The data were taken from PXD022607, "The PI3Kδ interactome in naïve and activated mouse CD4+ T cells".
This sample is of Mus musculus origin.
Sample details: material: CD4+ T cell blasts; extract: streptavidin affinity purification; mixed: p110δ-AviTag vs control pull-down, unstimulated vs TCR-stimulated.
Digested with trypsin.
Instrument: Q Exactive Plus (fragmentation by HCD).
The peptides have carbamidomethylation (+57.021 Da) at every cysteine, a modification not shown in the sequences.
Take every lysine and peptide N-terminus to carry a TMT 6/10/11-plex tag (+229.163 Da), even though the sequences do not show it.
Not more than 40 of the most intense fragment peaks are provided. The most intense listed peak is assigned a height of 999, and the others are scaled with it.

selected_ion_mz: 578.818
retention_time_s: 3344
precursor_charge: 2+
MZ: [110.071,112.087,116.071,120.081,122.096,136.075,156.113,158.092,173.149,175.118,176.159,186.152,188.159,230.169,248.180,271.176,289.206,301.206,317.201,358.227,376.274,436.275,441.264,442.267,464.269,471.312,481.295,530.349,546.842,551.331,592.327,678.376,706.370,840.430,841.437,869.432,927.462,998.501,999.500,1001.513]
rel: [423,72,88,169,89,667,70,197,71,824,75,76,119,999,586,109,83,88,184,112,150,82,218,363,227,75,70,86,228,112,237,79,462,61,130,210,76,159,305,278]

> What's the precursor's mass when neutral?
1155.621 Da, which is the difference m/z − 1.00728 multiplied by 2.

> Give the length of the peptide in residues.
Residue count: 7.

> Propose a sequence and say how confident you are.
SFQNYIR 99%

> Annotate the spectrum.
112.087	imm R-17
120.081	imm F
136.075	imm Y
158.092	y1-17
175.118	y1
230.169	intact tag
271.176	y2-17
289.206	a1
317.201	b1
436.275	a2
464.269	b2
592.327	b3
678.376	a4
706.370	b4
840.430	y6
841.437	a5
869.432	b5

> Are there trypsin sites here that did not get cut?
There are none.

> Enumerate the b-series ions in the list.
b1, b2, b3, b4 and b5.